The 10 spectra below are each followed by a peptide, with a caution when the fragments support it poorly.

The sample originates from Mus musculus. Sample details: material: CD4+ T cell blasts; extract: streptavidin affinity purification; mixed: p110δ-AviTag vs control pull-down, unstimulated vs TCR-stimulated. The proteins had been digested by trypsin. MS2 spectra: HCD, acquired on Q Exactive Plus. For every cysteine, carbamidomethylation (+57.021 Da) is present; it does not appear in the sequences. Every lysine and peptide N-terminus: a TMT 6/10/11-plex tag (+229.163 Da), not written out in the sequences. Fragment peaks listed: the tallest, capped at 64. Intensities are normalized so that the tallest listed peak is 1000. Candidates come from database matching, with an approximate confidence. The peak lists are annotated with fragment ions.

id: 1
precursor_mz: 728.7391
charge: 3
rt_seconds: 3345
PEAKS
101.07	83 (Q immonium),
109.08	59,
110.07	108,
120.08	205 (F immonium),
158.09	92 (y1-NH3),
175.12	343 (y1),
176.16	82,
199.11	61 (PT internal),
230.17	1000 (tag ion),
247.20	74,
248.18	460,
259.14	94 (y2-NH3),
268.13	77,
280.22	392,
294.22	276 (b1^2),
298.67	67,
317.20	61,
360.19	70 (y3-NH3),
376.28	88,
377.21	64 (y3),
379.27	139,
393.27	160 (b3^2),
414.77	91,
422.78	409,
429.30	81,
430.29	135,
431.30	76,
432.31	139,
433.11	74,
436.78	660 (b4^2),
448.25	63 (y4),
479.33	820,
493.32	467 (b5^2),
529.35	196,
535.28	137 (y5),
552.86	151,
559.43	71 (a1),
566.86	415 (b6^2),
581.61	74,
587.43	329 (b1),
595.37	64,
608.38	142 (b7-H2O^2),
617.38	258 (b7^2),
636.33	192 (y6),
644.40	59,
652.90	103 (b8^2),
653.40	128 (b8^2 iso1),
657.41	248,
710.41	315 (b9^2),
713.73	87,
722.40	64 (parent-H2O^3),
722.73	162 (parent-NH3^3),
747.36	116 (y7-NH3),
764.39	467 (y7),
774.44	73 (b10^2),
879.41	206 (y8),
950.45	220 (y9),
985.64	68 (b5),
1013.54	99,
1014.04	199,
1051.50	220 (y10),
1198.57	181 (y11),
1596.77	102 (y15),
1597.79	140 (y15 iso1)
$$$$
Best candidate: KPTSIFTADQTSATTR via the M+1 peak
Certainty: 99%
Also possible: nothing close
Formula: C89[13C]8H161N23[15N]2O31
Share of listed intensity explained: 63%
Backbone bonds with an ion: 13 of 15
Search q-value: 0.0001
Measured neutral mass: 2183.195 Da (M+1 peak)
Residues the ladder does not order: P2-T3

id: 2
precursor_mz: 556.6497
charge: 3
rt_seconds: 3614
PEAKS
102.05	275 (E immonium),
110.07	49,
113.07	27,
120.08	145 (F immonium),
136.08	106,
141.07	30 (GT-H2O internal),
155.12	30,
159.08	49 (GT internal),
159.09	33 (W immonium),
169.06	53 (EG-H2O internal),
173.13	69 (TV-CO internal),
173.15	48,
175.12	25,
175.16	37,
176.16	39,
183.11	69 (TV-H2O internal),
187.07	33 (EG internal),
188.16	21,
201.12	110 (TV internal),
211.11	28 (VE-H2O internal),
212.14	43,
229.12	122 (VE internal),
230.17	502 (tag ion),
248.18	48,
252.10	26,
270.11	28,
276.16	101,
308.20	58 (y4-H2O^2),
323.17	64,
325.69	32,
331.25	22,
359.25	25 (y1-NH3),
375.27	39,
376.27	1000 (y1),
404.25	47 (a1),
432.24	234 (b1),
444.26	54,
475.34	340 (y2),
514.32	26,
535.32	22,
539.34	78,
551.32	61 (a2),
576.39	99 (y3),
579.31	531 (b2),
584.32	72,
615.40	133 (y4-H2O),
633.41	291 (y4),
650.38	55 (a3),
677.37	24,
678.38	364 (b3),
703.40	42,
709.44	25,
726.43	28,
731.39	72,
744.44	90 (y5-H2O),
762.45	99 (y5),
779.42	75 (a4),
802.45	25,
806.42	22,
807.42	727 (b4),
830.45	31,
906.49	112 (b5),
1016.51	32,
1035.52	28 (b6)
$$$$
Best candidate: W[Oxidation]FVEVEGTVK
Certainty: 90%
Also possible: nothing close
Formula: C73[13C]8H124N14[15N]2O21
Share of listed intensity explained: 81%
Backbone bonds with an ion: 9 of 9
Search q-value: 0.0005
Measured neutral mass: 1666.927 Da
Residues the ladder does not order: none

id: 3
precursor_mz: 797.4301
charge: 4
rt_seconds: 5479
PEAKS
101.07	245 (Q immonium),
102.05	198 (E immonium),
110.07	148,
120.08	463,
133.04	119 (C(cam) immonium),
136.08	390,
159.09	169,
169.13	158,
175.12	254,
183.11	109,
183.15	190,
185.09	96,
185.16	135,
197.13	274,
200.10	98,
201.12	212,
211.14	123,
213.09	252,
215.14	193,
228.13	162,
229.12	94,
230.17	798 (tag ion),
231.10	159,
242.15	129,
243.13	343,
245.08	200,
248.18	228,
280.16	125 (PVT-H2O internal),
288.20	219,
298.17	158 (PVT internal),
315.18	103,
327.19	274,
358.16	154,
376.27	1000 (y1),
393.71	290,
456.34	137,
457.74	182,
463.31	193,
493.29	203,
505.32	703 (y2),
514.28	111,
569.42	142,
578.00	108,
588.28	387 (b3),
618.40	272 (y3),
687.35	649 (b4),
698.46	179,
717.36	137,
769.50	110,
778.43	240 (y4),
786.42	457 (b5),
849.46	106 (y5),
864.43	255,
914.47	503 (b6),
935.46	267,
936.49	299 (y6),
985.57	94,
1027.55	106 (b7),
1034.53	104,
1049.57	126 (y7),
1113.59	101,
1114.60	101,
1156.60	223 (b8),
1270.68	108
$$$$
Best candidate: QDDVVQLELPVTEAQQLLSACIEK via the M+2 peak
Certainty: 65%
Also possible: QDDVVQLELPVTEAQ[Deamidated]QLLSACIEK via the M+1 peak (prob. 15%); QDDVVQLELPVTEAQQ[Deamidated]LLSACIEK via the M+1 peak (prob. 15%)
Measured neutral mass: 3185.691 Da (M+2 peak)

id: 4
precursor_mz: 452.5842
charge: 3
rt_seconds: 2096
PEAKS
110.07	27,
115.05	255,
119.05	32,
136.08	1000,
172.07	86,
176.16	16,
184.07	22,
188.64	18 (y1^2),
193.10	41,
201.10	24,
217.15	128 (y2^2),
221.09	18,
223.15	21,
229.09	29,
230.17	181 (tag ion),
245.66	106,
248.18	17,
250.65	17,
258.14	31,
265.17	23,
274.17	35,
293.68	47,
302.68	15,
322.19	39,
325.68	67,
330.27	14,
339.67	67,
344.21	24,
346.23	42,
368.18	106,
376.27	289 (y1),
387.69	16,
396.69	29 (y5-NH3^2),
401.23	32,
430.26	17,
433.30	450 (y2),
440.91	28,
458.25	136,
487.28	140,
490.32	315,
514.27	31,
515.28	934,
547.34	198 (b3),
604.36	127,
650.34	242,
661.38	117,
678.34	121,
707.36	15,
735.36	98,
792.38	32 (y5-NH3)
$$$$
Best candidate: IGFM[Oxidation]NN[Deamidated]GK
Certainty: 85%
Also possible: another sequence or form (prob. 15%)
Formula: C54[13C]8H100N12[15N]2O17S
Share of listed intensity explained: 22%
Backbone bonds with an ion: 3 of 7
Measured neutral mass: 1354.731 Da
Residues the ladder does not order: I1-F3, M4-N6

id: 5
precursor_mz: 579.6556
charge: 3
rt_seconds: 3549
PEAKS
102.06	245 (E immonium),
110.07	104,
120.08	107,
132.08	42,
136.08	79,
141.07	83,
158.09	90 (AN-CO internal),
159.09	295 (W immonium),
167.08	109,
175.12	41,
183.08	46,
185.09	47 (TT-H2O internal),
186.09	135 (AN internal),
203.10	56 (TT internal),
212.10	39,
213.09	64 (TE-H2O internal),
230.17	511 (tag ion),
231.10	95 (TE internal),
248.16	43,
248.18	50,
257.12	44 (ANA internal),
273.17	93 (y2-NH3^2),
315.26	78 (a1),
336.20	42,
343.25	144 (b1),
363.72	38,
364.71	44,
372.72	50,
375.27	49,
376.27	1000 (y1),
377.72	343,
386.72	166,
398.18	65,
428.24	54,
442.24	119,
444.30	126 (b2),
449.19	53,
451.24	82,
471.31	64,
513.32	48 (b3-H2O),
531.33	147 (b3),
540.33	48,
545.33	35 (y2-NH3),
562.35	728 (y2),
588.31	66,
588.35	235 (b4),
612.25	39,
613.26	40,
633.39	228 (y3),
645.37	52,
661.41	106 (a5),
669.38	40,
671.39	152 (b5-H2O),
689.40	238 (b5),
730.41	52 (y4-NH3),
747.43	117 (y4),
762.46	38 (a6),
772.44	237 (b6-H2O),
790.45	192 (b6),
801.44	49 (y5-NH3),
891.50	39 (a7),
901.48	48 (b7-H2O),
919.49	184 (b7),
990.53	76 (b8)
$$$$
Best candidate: LTSGTTEANAWK
Certainty: 99%
Also possible: nothing close
Formula: C71[13C]8H127N17[15N]2O24
Share of listed intensity explained: 73%
Backbone bonds with an ion: 11 of 11
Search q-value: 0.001
Measured neutral mass: 1735.945 Da
Peptide ends: one end was not made by the enzyme
Residues the ladder does not order: none

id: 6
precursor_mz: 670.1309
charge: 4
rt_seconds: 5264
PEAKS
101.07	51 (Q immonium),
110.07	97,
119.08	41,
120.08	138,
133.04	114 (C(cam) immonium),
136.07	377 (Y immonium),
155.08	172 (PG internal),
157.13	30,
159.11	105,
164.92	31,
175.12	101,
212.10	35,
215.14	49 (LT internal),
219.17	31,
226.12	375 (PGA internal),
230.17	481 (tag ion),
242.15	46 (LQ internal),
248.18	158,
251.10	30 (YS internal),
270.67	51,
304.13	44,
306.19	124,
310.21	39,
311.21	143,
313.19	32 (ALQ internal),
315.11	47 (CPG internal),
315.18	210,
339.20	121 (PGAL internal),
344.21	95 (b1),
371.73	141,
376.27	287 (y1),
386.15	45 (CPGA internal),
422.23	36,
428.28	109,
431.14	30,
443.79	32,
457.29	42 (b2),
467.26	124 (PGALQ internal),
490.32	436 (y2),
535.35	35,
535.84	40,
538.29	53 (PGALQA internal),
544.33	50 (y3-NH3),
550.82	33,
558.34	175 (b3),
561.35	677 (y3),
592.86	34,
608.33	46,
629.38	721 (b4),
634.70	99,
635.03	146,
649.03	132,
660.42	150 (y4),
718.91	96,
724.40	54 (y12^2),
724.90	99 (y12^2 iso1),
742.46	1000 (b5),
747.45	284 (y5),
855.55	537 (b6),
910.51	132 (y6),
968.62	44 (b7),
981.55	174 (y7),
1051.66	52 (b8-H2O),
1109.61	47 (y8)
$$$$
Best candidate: NLTALLLTCPGALQAYSVANK via the M+1 peak
Certainty: 99%
Also possible: nothing close
Formula: C114[13C]8H204N28[15N]2O34S
Share of listed intensity explained: 75%
Backbone bonds with an ion: 16 of 20
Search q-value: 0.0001
Measured neutral mass: 2676.494 Da (M+1 peak)
Residues the ladder does not order: T8-C9, P10-L13

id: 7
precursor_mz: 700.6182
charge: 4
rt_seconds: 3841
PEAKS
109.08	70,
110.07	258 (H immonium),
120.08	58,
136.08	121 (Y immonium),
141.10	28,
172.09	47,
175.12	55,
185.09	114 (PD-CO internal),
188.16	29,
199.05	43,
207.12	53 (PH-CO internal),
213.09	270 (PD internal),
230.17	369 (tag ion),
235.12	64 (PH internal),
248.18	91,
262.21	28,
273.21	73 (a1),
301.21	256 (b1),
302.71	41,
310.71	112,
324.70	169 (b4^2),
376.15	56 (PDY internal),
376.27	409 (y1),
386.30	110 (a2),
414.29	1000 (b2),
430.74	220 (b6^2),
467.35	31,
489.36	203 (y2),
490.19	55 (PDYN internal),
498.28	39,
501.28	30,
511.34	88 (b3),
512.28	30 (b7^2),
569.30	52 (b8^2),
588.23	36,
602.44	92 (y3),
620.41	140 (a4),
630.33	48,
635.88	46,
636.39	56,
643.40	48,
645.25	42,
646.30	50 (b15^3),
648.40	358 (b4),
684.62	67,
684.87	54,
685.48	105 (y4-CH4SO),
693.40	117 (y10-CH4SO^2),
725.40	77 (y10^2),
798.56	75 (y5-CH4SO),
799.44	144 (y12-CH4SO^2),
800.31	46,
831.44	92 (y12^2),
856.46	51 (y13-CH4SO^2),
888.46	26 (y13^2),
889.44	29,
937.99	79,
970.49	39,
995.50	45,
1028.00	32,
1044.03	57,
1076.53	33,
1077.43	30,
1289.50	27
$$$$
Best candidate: AIPHPDYNPDDRSNDIM[Oxidation]LLK via the M+1 peak
Certainty: 98%
Also possible: nothing close
Formula: C117[13C]8H198N30[15N]2O38S
Share of listed intensity explained: 78%
Backbone bonds with an ion: 12 of 19
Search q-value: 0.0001
Measured neutral mass: 2798.444 Da (M+1 peak)
Residues the ladder does not order: P5-D6, P9-D10, D11-D15, I16-M17

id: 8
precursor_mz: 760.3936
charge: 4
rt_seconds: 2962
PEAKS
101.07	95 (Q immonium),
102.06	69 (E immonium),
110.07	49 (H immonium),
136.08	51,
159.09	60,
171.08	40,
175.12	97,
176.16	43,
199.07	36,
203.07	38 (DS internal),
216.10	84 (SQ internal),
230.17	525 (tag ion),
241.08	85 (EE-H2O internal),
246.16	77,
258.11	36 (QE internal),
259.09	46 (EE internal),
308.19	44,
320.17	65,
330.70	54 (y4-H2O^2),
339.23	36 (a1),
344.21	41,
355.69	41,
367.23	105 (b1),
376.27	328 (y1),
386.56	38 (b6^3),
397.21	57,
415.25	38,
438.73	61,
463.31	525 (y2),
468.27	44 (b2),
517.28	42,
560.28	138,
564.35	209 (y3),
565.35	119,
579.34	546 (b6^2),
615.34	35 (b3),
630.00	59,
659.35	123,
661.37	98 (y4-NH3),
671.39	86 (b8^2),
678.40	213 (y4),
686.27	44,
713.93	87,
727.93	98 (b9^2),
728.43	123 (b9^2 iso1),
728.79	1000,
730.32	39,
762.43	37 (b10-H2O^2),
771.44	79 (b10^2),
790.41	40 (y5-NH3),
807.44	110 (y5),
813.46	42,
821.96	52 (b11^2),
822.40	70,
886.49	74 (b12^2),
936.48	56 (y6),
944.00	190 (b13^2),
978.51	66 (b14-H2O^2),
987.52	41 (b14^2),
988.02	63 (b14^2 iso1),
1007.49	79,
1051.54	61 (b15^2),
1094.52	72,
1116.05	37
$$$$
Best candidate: HTFGQKPSLSTEDSQEENTSK via the M+1 peak
Certainty: 99%
Also possible: nothing close
Formula: C121[13C]12H212N31[15N]3O46
Share of listed intensity explained: 62%
Backbone bonds with an ion: 17 of 20
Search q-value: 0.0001
Measured neutral mass: 3037.545 Da (M+1 peak)
Residues the ladder does not order: G4-K6, P7-S8

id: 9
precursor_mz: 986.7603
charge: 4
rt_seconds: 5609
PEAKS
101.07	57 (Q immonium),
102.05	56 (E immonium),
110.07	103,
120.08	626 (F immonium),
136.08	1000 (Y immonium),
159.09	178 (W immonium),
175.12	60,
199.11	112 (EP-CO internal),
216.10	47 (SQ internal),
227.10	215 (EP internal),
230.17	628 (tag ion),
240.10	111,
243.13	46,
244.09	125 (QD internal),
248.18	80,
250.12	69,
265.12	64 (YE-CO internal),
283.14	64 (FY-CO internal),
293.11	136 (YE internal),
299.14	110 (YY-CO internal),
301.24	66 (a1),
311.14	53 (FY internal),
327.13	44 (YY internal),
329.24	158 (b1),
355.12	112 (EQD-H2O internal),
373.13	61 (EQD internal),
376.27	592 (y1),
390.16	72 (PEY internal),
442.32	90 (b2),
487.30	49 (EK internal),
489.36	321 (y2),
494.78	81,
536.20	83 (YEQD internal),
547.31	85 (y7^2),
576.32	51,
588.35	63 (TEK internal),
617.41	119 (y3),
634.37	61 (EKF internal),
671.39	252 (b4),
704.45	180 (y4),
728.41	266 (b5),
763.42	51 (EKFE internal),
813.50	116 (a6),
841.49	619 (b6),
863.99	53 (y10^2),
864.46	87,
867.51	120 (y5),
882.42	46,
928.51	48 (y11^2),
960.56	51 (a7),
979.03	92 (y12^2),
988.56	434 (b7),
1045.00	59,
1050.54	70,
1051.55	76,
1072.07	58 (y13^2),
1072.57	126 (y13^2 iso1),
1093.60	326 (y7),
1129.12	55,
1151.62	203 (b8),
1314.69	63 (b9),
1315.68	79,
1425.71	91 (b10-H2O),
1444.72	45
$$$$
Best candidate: VINDGLFYYEQDLWTEKFEPEYSQIK via the M+2 peak
Certainty: 50%
Also possible: VINDGLFYYEQ[Deamidated]DLWTEKFEPEYSQIK via the M+1 peak (prob. 50%)
Measured neutral mass: 3943.012 Da (M+2 peak)

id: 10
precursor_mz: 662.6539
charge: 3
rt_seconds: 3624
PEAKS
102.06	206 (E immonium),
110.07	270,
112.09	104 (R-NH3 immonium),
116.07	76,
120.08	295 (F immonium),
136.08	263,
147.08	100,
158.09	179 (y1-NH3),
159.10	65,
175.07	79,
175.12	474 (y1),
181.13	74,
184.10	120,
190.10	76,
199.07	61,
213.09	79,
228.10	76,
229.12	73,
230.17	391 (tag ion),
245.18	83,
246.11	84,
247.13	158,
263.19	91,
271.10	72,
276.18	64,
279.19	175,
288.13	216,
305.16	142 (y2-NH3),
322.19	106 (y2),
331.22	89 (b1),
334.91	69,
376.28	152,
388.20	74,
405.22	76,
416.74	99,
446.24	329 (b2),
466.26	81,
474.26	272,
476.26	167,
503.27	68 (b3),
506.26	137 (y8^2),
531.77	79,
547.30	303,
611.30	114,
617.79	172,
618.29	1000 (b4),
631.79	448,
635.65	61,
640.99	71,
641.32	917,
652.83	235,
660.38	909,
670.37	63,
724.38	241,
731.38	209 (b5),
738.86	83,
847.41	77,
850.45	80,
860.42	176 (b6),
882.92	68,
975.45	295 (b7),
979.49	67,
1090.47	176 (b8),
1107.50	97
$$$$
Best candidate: TDGDIEDDRLAAM[Dioxidation]FR
Certainty: 80%
Also possible: another sequence or form (prob. 20%)
Measured neutral mass: 1984.940 Da